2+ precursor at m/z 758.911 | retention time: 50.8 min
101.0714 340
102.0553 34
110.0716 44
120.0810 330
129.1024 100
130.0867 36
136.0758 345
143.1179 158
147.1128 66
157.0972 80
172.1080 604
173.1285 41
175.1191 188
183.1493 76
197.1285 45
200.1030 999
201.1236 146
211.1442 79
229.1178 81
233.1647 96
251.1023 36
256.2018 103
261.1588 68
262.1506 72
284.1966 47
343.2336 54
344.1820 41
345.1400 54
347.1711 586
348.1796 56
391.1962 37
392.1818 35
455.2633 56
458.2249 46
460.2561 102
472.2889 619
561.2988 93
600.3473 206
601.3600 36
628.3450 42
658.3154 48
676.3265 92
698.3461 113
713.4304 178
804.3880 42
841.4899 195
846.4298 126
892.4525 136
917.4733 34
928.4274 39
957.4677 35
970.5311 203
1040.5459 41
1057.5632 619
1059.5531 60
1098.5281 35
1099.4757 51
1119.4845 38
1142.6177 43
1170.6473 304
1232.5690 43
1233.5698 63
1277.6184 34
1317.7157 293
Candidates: {"(cam)-AAFLSEQLQPLSR": "favoured"}
Precursor neutral mass: 1515.807 Da
Ions assigned: 175.1191 [y1 +R], 262.1506 [y2 +S], 472.2889 [y4 +PL], 600.3473 [y5 +Q], 713.4304 [y6 +L], 841.4899 [y7 +Q], 970.5311 [y8 +E], 1057.5632 [y9 +S], 1170.6473 [y10 +L], 1317.7157 [y11 +F], 200.1030 [b2 +(cam)-AA], 347.1711 [b3 +F], 460.2561 [b4 +L], 676.3265 [b6 +SE], 804.3880 [b7 +Q], 917.4733 [b8 +L], 455.2633 [y4-NH3], 1040.5459 [y9-NH3], 658.3154 [b6-H2O], 101.0714 [a1], 172.1080 [a2], 173.1285 [int LS-CO], 183.1493 [int PL-CO], 201.1236 [int LS], 211.1442 [int PL], 233.1647 [int FL-CO], 261.1588 [int FL], 345.1400 [int SEQ], 458.2249 [int LSEQ], 102.0553 [immonium E], 120.0810 [immonium F]

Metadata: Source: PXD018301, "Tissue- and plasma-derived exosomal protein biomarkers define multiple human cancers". Species listed for the study: Homo sapiens and Mus musculus. Digestion enzyme: trypsin. The data were collected using HCD fragmentation.